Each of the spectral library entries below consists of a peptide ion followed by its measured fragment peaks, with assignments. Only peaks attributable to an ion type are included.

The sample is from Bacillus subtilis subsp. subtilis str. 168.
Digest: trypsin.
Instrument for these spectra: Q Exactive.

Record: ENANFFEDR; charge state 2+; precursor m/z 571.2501
102.056 0.138 a1 | 120.081 0.691 imm F | 175.119 1.000 y1 | 186.088 0.257 internal NA
226.083 0.496 b2-H2O | 244.093 0.364 b2 | 290.147 0.500 y2 | 297.119 0.160 b3-H2O
419.191 0.446 y3 | 566.258 0.250 y4 | 713.323 0.445 y5 | 827.373 0.585 y6
Assignment confidence: near certain

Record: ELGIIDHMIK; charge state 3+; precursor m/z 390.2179
102.055 0.185 a1 | 104.053 0.050 imm M | 110.072 0.322 imm H | 129.102 0.491 y1-H2O
130.086 0.567 y1-NH3 | 147.113 0.691 y1 | 215.139 0.919 a2 | 225.123 0.551 b2-H2O
260.197 0.181 y2 | 264.652 0.075 y4++ | 366.176 0.531 internal IDH | 382.191 0.128 internal HMI
384.134 0.643 internal DHM | 497.218 0.676 internal IDHM | 528.296 0.596 y4 | 643.322 0.931 y5
756.409 1.000 y6
Assignment confidence: near certain